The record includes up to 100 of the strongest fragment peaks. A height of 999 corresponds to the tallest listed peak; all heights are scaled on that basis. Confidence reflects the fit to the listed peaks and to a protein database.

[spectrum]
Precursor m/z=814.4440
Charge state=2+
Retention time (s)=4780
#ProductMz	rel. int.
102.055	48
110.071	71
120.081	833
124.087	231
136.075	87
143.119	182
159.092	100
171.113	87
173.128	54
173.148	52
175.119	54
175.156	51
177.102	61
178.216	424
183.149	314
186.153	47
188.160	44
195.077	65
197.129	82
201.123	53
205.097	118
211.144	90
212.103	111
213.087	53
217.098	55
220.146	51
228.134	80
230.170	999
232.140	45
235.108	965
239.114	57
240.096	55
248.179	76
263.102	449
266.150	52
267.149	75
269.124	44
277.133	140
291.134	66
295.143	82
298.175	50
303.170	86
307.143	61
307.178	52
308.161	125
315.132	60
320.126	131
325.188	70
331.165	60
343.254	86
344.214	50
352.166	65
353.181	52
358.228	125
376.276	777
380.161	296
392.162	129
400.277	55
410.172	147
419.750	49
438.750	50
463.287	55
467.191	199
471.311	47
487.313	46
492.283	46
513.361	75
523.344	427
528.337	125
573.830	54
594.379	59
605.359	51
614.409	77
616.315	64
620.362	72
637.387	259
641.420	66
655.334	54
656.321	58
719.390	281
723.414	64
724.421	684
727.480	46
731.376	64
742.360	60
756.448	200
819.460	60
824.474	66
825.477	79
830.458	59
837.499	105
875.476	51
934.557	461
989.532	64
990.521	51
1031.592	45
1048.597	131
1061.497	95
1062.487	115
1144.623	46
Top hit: DFFGINPISNFK(tmt), fairly high, 90%
Theoretical neutral mass: 1626.8609 Da; Intensity explained: 59%; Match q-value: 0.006; Protein: Sarcalumenin (Srl, Q7TQ48); Position in protein: 402-413; Observed mass: 1626.873 Da
Ion assignments:
120.08  immonium F
143.12  GI-CO internal
171.11  GI internal
173.13  IS-CO internal
177.10  FG-CO internal
183.15  PI-CO internal
201.12  IS internal
205.10  FG internal
211.14  PI internal
212.10  NP internal
228.13  IN internal
230.17  cleaved tag
235.11  a2
263.10  b2
267.15  FF-CO internal
295.14  FF internal
298.18  PIS internal
325.19  INP internal
352.17  FFG internal
376.28  y1
392.16  b3-H2O
410.17  b3
467.19  b4
523.34  y2
620.36  y3-NH3
637.39  y3
724.42  y4
837.50  y5
934.56  y6
1048.60  y7

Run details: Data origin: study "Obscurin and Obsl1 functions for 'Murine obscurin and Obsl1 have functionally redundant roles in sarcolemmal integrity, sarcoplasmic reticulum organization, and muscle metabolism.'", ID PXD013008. The sample originates from Mus musculus. Sample details: run type: fraction series; material: tibialis anterior muscle. The digestion used trypsin. Instrument = LTQ Orbitrap Elite; fragmentation = HCD.